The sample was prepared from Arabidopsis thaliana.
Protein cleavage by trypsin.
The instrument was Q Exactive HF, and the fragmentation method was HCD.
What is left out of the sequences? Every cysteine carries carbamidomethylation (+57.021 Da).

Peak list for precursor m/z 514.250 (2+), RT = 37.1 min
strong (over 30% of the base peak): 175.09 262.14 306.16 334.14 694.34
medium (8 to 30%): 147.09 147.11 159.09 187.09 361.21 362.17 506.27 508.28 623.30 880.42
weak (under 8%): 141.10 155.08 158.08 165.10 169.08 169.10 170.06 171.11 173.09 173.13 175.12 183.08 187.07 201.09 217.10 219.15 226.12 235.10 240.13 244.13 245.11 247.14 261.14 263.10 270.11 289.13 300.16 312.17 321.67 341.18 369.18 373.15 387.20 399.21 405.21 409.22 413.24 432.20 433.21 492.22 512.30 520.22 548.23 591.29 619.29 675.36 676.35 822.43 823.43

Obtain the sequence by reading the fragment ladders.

The uncharged mass of the precursor at m/z 514.250 (2+) is 1026.485 Da.

The y ions, taken from the C-terminus, build up from water plus a proton (19.018):
y1 147.11: +128.09 = K
y2 262.14: +115.03 = D
y3 361.21: +99.07 = V
y4 508.28: +147.07 = F
y5 623.30: +115.02 = D
y6 694.34: +71.04 = A
y7 880.42: +186.08 = W
Between the last y ion and the whole peptide (MH+): 147.07 = F

Peptide match FWADFVDK; calc. mass 1026.481 Da.

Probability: 99%
Fragment assignments:
- y1, 147.11
- imm. W, 159.09
- internal-AD, 187.07
- internal-FV-28, 219.15
- y2-18, 244.13
- y2-17, 245.11
- internal-FV, 247.14
- y2, 262.14
- internal-DF, 263.10
- a2, 306.16
- internal-ADF, 334.14
- y3, 361.21
- internal-DFV, 362.17
- internal-WAD, 373.15
- y7-17(2+), 432.20
- internal-ADFV, 433.21
- a4, 492.22
- y4, 508.28
- b4, 520.22
- y5, 623.30
- y6, 694.34
- y7, 880.42